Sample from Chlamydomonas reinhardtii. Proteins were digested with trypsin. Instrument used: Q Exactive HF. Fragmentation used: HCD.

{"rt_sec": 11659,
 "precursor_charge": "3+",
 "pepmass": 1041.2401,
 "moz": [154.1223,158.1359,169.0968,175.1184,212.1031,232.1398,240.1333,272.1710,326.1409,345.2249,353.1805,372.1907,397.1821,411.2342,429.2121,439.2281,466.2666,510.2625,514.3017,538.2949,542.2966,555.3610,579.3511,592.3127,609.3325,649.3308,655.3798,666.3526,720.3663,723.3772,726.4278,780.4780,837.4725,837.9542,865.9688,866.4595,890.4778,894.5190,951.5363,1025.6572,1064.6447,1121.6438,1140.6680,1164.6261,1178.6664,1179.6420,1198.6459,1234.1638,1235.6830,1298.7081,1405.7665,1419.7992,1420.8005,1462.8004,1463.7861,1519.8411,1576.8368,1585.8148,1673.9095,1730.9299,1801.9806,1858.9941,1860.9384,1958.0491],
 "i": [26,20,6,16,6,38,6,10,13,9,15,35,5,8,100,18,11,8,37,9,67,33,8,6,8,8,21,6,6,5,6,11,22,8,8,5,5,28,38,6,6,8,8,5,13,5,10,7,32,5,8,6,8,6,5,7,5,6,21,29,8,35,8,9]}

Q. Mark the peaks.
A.
y1 +R	175.12
y2 +G	232.14
y3 +I	345.22
y5 +PL	555.36
y7 +PQ	780.48
y9 +GG	894.52
y10 +G	951.54
y12 +GL	1121.64
y13 +G	1178.67
y14 +G	1235.68
y16 +GL	1405.77
y17 +G	1462.80
y18 +G	1519.84
y19 +G	1576.84
y20 +P	1673.91
y20 2+	837.47
y21 +G	1730.93
y21 2+	865.97
y22 +A	1801.98
y23 +G	1858.99
y24 +V	1958.05
y28 2+	1198.65
y29 2+ +A	1234.16
b3 +(-17.03)-QLF	372.19
b4 +G	429.21
b5 +L	542.30
b6 +I	655.38
b7 +A	726.43
b11	1164.63
b17-NH3	1585.81
a5	514.30
int. AP	169.10
int. PN	212.10
int. APNN	397.18
int. PNNL	439.23
int. PNNLV	538.29

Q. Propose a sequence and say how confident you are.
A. (-17.03)-QLFGLIAPNNLVGAGPGGGGLGGGLGGGPQPLIGR, probability 99%

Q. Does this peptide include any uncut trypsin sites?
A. No, none.

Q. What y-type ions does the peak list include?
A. y1, y2, y3, y5, y7, y9, y10, y12, y13, y14, y16, y17, y18, y19, y20, y21, y22, y23, y24, y28 and y29.